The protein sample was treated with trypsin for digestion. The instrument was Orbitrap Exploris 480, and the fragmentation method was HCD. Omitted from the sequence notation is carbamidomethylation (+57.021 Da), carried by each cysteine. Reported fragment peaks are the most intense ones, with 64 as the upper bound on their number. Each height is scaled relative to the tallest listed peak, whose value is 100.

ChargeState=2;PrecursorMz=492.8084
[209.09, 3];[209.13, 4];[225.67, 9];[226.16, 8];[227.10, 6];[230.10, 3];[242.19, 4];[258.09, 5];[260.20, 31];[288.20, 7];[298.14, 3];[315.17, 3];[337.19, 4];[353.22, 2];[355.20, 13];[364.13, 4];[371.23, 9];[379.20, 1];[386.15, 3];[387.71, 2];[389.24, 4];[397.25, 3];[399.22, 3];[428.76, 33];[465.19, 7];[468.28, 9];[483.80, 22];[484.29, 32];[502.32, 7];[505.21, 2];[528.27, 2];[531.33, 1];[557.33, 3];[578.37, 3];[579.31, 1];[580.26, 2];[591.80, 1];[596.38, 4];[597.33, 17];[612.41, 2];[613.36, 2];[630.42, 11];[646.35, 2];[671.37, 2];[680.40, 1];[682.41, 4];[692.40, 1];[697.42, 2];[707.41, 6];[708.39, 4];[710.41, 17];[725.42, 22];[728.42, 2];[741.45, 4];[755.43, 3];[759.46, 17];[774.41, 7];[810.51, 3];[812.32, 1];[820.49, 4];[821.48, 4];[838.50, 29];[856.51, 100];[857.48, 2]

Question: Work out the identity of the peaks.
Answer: 856.51 (y7), 428.76 (y7 2+), 484.29 (p-NH3 2+), 260.20 (y2), 838.50 (b7), 725.42 (b6), 483.80 (p-H2O 2+), 597.33 (internal PEKLE), 759.46 (y6), 710.41 (internal PEKLEL), 355.20 (b3), 630.42 (y5), 371.23 (y3-H2O), 468.28 (internal PEKL), 226.16 (b2), 502.32 (y4), 707.41 (b6-H2O), 227.10 (internal PE), 820.49 (b7-H2O), 389.24 (y3), 337.19 (b3-H2O), 708.39 (b6-NH3), 821.48 (b7-NH3), 242.19 (y2-H2O), 741.45 (y6-H2O), 209.13 (b2-NH3), 596.38 (b5), 810.51 (a7), 578.37 (b5-H2O), 209.09 (internal PE-H2O), 612.41 (y5-H2O), 697.42 (a6)

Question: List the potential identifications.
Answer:
1) KPEKLELK (very high, 99%)

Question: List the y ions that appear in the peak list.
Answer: y2, y3, y4, y5, y6 and y7.